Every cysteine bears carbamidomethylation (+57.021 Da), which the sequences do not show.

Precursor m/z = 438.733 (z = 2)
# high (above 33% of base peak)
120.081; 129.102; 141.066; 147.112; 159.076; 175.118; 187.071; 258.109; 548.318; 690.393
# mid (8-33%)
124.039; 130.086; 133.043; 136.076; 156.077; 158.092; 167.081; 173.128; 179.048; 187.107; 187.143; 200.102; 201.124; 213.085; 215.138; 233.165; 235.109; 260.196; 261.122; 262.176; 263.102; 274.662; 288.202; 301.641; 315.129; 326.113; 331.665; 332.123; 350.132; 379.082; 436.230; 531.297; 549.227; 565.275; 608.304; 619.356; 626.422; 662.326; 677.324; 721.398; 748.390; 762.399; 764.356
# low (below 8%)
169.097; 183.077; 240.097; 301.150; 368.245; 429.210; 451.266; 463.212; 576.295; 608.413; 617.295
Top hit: GEAAPYLR (0.99)
Elemental formula: C39H61N11O12
Calculated monoisotopic mass: 875.4501 Da
Intensity explained: 43%
Measured neutral mass: 875.451 Da
Labelled peaks: y1 (175.118) | y2 (288.202) | y3 (451.266) | y4 (548.318) | y4++ (274.662) | y5 (619.356) | y6 (690.393) | b2 (187.071) | b3 (258.109) | y1-NH3 (158.092) | y4-NH3 (531.297) | b3-H2O (240.097) | a2 (159.076) | internal AP (169.097) | internal PY (261.122) | Imm-Y (136.076)

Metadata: The sample originates from Mus musculus. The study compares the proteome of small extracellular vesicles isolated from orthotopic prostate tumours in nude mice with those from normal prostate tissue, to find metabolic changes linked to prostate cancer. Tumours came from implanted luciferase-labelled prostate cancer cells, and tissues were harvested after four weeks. Sample details: material: prostate tissue small extracellular vesicles; extract: ultracentrifugation with iodixanol density cushion. The proteins underwent trypsin digestion. Data were collected with HCD fragmentation on Q Exactive HF.